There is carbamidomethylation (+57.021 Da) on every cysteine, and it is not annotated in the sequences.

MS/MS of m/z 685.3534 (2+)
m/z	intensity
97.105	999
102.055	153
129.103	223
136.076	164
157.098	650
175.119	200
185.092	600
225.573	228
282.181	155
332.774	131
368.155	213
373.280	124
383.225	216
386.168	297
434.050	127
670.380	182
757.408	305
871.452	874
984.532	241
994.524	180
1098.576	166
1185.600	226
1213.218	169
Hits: {"SPSNLNSTSVTPR[+10.0083]": "99%"}
PTMs: a heavy SILAC label on R13
Calculated monoisotopic mass: 1368.6873 Da
Explained intensity: 60%
Bond coverage: 8 of 12
Precursor neutral mass: 1368.692 Da
Order taken from the database: S1-P2, T8-V10, P12-R13
Identified fragments:
| m/z | ion |
|---|---|
| 157.098 | a(2) |
| 185.092 | b(2) |
| 282.181 | y(2) |
| 368.155 | b(4)-H2O |
| 383.225 | y(3) |
| 386.168 | b(4) |
| 670.380 | y(6) |
| 757.408 | y(7) |
| 871.452 | y(8) |
| 984.532 | y(9) |
| 1098.576 | y(10) |
| 1185.600 | y(11) |

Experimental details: The protease used was trypsin. Instrument: Q Exactive Plus; fragmentation: HCD.